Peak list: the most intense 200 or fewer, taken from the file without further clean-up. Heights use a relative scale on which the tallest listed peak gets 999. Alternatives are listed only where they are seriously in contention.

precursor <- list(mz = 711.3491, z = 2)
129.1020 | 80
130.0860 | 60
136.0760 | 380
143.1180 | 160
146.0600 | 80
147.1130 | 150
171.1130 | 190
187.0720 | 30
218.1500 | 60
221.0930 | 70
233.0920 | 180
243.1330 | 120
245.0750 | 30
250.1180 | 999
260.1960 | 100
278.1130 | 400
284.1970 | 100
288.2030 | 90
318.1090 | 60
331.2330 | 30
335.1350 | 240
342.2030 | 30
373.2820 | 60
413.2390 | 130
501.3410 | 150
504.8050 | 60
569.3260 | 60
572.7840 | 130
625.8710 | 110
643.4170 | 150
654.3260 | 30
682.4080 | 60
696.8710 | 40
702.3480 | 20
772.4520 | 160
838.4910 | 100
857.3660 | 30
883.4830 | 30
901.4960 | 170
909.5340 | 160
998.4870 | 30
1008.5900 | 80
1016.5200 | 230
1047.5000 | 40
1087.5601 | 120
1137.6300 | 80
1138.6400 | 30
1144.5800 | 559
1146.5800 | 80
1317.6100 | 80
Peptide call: NYGADEEAAGALLK (confidence 0.99)
Elemental formula: C61H96N16O23
Share of listed intensity explained: 65%
From protein: Spectrin alpha chain, erythrocytic 1 (Spta1, P08032)
Taxon: Mus musculus
Measured neutral mass: 1420.684 Da
Order not shown by the fragments: G10-A11
Interpreted peaks:
y1	147.1130
y2	260.1960
y3	373.2820
y5	501.3410
y7	643.4170
y8	772.4520
y9	901.4960
y10	1016.5200
y11	1087.5601
y12	1144.5800
y13(2+)	654.3260
b2	278.1130
b3	335.1350
y1-H2O	129.1020
y1-NH3	130.0860
y9-H2O	883.4830
b3-NH3	318.1090
a2	250.1180
p-H2O(2+)	702.3480
int(AD)	187.0720
int(YG)	221.0930
int(DE)	245.0750
Y immonium	136.0760

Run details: Sample source (organism): Mus musculus. Proteins were subjected to digestion with trypsin. The spectra were recorded on Q Exactive.